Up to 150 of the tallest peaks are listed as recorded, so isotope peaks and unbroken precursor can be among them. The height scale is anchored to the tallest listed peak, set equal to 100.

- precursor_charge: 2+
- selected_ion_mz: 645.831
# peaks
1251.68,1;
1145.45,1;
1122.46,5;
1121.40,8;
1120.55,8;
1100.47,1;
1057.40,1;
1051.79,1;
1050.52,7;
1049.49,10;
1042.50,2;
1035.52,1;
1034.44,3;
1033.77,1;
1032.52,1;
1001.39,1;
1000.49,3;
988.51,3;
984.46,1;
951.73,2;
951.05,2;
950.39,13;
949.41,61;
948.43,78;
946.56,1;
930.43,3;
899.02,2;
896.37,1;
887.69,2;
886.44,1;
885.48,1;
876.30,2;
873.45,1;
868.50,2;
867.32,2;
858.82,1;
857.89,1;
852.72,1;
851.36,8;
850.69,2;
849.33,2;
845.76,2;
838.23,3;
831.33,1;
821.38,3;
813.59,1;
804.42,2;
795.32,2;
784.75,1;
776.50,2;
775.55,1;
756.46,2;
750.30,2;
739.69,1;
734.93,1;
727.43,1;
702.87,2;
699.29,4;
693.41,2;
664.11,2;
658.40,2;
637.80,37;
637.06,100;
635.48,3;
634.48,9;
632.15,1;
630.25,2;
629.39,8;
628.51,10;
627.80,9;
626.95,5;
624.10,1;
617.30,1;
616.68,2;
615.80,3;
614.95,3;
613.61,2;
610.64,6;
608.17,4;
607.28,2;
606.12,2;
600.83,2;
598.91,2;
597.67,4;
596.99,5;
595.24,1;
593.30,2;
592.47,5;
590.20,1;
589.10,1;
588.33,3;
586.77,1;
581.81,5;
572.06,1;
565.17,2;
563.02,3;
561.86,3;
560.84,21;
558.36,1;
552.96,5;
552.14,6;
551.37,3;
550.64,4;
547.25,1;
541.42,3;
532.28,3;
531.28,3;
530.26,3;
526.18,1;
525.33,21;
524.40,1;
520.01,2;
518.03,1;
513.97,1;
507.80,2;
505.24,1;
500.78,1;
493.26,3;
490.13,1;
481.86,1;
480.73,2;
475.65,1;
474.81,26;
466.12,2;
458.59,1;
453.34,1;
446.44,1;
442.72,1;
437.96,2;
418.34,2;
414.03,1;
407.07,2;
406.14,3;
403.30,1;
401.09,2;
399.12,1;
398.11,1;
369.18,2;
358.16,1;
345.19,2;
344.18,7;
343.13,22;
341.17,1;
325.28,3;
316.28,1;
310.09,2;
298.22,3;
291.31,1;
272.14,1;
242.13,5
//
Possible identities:
1. AVATPTSASVDGSK	99%
Formula: C53H91N15O22
Calculated monoisotopic mass: 1289.6463 Da
Bond coverage: 9 of 13
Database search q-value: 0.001
Protein: phosphopyruvate hydratase (KP509_08G051400, A0A8T2UCE3)
Location: 50-63
Species: Ceratopteris richardii
Specificity: one end was not made by the enzyme
Ion assignments: parent-H2O++ at 637.06 | y10 at 948.43 | parent-NH3++ at 637.80 | y10++ at 474.81 | b4 at 343.13 | y11++ at 525.33 | y12++ at 560.84 | y11 at 1049.49 | b7 at 628.51 | y12 at 1120.55 | y9 at 851.36 | y11 iso1 at 1050.52 | b3 at 242.13 | b8 at 699.29 | y10-H2O at 930.43 | b11 at 1000.49 | b4-H2O at 325.28 | y4 at 406.14 | b6 at 541.42 | b11 iso1 at 1001.39

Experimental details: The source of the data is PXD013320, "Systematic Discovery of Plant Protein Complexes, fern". The sample is from Ceratopteris richardii. Digest: trypsin. The instrument was Orbitrap Fusion. Fragment m/z values are accurate only to about 0.5.